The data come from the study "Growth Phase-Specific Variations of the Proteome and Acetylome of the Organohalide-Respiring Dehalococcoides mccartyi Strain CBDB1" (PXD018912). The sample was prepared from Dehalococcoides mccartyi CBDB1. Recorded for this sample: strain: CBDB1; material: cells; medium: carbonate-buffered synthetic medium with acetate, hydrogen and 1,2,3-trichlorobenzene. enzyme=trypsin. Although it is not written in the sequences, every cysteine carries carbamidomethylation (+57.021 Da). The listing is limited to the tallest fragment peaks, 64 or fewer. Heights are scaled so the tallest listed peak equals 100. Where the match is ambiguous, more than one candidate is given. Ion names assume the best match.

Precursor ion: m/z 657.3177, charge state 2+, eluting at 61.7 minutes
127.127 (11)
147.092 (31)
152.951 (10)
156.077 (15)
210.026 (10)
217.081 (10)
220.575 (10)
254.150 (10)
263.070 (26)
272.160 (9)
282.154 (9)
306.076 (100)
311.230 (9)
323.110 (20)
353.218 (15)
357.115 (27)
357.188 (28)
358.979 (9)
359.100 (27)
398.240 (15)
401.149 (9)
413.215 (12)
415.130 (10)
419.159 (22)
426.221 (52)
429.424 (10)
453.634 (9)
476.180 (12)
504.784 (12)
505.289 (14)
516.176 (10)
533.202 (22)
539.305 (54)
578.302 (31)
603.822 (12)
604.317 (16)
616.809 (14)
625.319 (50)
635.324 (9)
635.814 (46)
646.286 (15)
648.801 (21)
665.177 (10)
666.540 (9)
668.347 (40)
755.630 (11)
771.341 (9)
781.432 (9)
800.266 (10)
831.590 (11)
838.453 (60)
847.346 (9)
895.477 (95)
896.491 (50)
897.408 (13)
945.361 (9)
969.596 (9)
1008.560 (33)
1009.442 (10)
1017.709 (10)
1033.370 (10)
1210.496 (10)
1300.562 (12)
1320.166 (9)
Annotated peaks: 156.077 (y1 +H) | 426.221 (y4 +GGR) | 539.305 (y5 +I) | 668.347 (y6 +E) | 781.432 (y7 +L) | 838.453 (y8 +G) | 895.477 (y9 +G) | 1008.560 (y10 +L) | 504.784 (y10^2) | 578.302 (y11^2 +M(+15.99)) | 306.076 (b2 +(+43.01)-DM(+15.99)) | 419.159 (b3 +L) | 476.180 (b4 +G) | 533.202 (b5 +G) | 646.286 (b6 +L) | 401.149 (b3-18) | 625.319 (p-64^2) | 648.801 (p-17^2) | 505.289 (y10^2 M+1)
Best candidate: (+43.01)-DM(+15.99)LGGLEIGGRH
Assignment confidence: medium, 80%
Measured neutral mass: 1312.621 Da